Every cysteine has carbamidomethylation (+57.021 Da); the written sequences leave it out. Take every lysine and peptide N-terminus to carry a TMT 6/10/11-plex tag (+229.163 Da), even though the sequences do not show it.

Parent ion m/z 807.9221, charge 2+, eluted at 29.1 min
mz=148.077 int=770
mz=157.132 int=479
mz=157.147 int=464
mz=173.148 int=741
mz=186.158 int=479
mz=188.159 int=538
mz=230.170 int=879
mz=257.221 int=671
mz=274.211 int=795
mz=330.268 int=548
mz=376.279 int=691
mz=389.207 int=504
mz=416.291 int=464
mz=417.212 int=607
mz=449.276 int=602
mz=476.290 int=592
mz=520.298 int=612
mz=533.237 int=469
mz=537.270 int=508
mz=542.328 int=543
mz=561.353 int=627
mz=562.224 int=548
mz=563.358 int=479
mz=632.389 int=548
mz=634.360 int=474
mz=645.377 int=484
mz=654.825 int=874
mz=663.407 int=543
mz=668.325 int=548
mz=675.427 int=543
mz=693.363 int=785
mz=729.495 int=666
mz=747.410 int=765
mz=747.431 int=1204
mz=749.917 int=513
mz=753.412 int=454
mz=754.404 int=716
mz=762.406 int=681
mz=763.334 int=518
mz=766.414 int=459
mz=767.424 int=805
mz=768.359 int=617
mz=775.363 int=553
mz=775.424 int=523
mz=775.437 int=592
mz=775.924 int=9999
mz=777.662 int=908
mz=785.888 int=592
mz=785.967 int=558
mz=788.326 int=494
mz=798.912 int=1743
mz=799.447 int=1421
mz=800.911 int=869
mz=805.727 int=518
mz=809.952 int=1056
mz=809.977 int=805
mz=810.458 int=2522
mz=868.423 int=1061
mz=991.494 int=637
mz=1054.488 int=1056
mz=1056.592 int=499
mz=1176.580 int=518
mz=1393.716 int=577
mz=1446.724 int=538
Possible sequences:
1. AFIADM[+15.9949]SEEK (90%)
Chemical formula: C65[13C]8H117N13[15N]2O23S; Calculated monoisotopic mass: 1613.8377 Da; Error: -5.0 ppm; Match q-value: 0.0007; Protein match: OPA3-like protein (HaLaN_18568, A0A6A0A650); Precursor neutral mass: 1613.830 Da
Annotation: 775.924 [p-CH4SO++] | 798.912 [p-H2O++] | 747.431 [b5] | 868.423 [y5] | 1054.488 [y7] | 230.170 [tag ion] | 376.279 [y1] | 561.353 [b3] | 632.389 [b4] | 634.360 [y3]

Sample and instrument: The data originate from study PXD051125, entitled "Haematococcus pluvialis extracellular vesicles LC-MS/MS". Sample conditions: organism: Haematococcus pluvialis; material: extracellular vesicles from culture medium; treatment: high light (350 µmol/m2/s) and sodium acetate (45 mM) stress; extract: exosome protein extraction kit, tryptic peptides; method: TMT labelling, HPLC fractionation, LC-MS/MS. The sample was digested using trypsin.